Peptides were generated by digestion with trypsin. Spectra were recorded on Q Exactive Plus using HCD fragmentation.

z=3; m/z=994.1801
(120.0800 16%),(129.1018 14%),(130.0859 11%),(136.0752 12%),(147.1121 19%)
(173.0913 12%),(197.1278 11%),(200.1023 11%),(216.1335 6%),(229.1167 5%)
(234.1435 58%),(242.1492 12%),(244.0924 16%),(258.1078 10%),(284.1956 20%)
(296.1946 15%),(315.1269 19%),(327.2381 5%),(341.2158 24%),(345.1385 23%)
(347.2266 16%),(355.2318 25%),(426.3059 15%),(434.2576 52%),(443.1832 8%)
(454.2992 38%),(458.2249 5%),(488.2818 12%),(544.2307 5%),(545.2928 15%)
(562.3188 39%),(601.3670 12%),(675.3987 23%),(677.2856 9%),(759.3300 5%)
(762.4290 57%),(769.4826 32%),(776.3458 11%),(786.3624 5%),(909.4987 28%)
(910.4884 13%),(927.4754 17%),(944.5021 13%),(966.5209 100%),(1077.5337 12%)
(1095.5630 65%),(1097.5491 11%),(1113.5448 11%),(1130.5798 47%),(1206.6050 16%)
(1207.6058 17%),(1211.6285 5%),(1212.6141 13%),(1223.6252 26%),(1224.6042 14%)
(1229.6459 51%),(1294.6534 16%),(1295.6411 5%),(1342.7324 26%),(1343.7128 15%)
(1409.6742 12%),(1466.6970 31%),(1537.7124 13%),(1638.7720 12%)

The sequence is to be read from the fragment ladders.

From precursor m/z 994.1801 and charge 3+, the neutral mass comes to 2979.518 Da.

From the C-terminus, the y series, with water plus one proton (19.018) as its origin:
y1 147.1121: +128.0943 = K
y2 234.1435: +87.0314 = S
y3 347.2266: +113.0831 = L/I
y4 434.2576: +87.0310 = S
y5 562.3188: +128.0612 = Q
y6 675.3987: +113.0799 = L/I
y7 762.4290: +87.0303 = S
y8 909.4987: +147.0697 = F
y9 966.5209: +57.0222 = G
y10 1095.5630: +129.0421 = E
y11 1223.6252: +128.0622 = Q
y12 1294.6534: +71.0282 = A
y13 1409.6742: +115.0208 = D
y14 1466.6970: +57.0228 = G
y16 1638.7720: +172.0750 = maybe A + T; order not shown
Gap from the last y ion to MH+: 1341.75 = a stretch of undetermined residues

Start at 1.007 (a proton) and follow the b series from the N-terminus:
b 284.1956: +283.1883 = a stretch of undetermined residues
b 355.2318: +71.0362 = A
b 454.2992: +99.0674 = V
b 601.3670: +147.0678 = F
b 1130.5798: +529.2128 = a stretch of undetermined residues
b 1229.6459: +99.0661 = V
b 1342.7324: +113.0865 = L/I

Together the steps give <gap 283.1883>AVF<gap 529.2128>VL<gap 172.0750>GDAQEGFSLQSLSK, with each open stretch written as its mass. L = Leu or Ile.

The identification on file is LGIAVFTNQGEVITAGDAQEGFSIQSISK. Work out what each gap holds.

LGI weighs 283.190, for the gap of 283.1883.
TNQGE weighs 529.213, for the gap of 529.2128.
TA weighs 172.085, for the gap of 172.0750.
Its calculated mass is 2979.519 Da, and the precursor gives 2979.518.

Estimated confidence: confident
Matched peaks: 147.1121 (y1); 234.1435 (y2); 347.2266 (y3); 434.2576 (y4); 562.3188 (y5); 675.3987 (y6); 762.4290 (y7); 909.4987 (y8); 966.5209 (y9); 1095.5630 (y10); 1223.6252 (y11); 1294.6534 (y12); 1409.6742 (y13); 1466.6970 (y14); 1638.7720 (y16); 284.1956 (b3); 355.2318 (b4); 454.2992 (b5); 601.3670 (b6); 1130.5798 (b11); 1229.6459 (b12); 1342.7324 (b13); 129.1018 (y1-H2O); 130.0859 (y1-NH3); 216.1335 (y2-H2O); 545.2928 (y5-NH3); 1206.6050 (y11-NH3); 1113.5448 (b11-NH3); 1211.6285 (b12-H2O); 1212.6141 (b12-NH3); 327.2381 (a4); 426.3059 (a5); 173.0913 (internal TA); 200.1023 (internal AQ); 229.1167 (internal EV); 242.1492 (internal IQ); 244.0924 (internal AGD); 258.1078 (internal QE); 315.1269 (internal QGE); 341.2158 (internal GIAV); 345.1385 (internal TAGD); 120.0800 (immonium F); 1207.6058 (y11-NH3 isotope)